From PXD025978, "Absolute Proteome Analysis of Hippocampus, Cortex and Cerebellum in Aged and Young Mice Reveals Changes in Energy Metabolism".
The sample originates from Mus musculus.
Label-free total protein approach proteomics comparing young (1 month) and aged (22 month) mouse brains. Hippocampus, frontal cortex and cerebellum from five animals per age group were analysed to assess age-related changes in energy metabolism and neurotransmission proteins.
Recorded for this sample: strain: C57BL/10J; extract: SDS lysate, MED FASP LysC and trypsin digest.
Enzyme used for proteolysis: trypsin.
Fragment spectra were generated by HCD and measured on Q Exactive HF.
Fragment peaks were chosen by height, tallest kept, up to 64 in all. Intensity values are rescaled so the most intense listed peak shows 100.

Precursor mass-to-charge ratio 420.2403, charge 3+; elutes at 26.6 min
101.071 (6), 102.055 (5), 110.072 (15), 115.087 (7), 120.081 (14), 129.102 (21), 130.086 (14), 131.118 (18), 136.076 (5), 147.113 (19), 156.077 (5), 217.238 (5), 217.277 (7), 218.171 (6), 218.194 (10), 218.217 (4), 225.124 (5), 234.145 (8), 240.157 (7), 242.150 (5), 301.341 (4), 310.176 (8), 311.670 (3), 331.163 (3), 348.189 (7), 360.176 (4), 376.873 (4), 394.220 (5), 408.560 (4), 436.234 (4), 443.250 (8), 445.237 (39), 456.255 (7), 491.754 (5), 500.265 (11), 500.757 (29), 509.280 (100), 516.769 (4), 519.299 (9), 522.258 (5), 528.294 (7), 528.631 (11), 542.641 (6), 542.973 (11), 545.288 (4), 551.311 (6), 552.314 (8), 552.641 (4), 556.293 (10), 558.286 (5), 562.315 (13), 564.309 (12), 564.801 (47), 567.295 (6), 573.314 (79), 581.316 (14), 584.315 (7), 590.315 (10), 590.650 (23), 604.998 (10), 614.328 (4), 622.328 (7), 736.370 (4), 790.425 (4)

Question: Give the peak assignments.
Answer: y1 +K = 147.11, y4 +QMR = 562.32, y6 +LD = 790.43, y8++ +AR = 509.28, y9++ +Q = 573.31, b2 +LQ = 242.15, y1-H2O = 129.10, y1-NH3 = 130.09, y4-NH3 = 545.29, y9-H2O++ = 564.31, y9-NH3++ = 564.80, b2-NH3 = 225.12, internal ARLD = 456.26, immonium Q = 101.07

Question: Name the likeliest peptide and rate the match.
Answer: LQARLDQMRK, confident, 99%

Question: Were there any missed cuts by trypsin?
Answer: 2 altogether: after R4 and R9.

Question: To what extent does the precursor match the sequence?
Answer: The calculated m/z equals 420.2398; accordingly, the error equals +1.2 ppm.